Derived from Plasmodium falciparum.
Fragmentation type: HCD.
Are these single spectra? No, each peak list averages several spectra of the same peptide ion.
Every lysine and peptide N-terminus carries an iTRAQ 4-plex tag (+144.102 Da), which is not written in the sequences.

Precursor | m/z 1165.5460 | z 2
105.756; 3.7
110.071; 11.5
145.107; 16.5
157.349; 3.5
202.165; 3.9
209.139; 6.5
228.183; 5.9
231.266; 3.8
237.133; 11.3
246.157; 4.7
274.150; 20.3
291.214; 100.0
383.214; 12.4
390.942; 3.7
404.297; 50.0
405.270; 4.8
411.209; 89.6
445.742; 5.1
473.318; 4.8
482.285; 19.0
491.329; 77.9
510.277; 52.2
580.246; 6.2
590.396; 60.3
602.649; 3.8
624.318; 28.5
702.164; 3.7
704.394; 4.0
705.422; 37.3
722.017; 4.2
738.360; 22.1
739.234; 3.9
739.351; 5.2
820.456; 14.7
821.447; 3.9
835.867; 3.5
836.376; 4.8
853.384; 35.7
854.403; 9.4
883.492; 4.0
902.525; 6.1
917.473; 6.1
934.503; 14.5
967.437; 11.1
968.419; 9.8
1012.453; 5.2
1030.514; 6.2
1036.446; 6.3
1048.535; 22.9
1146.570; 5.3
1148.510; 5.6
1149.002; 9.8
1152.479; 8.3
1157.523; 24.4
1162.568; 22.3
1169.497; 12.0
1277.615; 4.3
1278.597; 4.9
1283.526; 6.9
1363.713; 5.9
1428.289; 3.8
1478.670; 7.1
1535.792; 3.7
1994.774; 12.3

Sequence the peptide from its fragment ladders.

Precursor: m/z 1165.5460; charge: 2+; neutral mass: 2329.077 Da.

y ions, from the C-terminus, starting at water plus a proton (19.018):
y1 291.214: +272.196 = K(+144.10)
y2 404.297: +113.083 = L/I
y3 491.329: +87.032 = S
y4 590.396: +99.067 = V
y5 705.422: +115.026 = D
y6 820.456: +115.034 = D
y8 1048.535: +228.079 = a gap, perhaps M + P, or N + N
y9 1162.568: +114.033 = N
What is left from the last y ion to MH+: 1167.52 = an unassigned stretch

b series, read from the N-terminus, starting from a proton (1.007):
b1 274.150: +273.143 = E with the terminal +144.10
b2 411.209: +137.059 = H
b3 510.277: +99.068 = V
b4 624.318: +114.041 = N
b5 738.360: +114.042 = N
b6 853.384: +115.024 = D
b7 967.437: +114.053 = N

Given the precursor mass, the b ion at 967.437 and the y ion at 1162.568 break bonds that are 201.09 apart: a gap, perhaps N + S

From these steps alone: EHVNNDN<201.09>N<228.079>DDVSLK. L = Leu or Ile.

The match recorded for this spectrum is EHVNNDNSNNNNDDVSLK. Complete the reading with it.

Gap 201.09 -> SN (201.075)
Gap 228.079 -> NN (228.086)
Total: 2329.077 Da calculated, 2329.077 Da from the precursor.

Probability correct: 0.99
Assignments:
immonium H 110.071
tag ion 145.107
HV-CO internal 209.139
HV internal 237.133
a1 246.157
b1 274.150
y1 291.214
a2 383.214
y2 404.297
b2 411.209
y3-H2O 473.318
a3 482.285
y3 491.329
b3 510.277
y4 590.396
b4 624.318
y5 705.422
b5 738.360
y12^2 739.351
y6 820.456
y6 13C 821.447
b6 853.384
y7-NH3 917.473
b7 967.437
b8-H2O 1036.446
y8 1048.535
y9 1162.568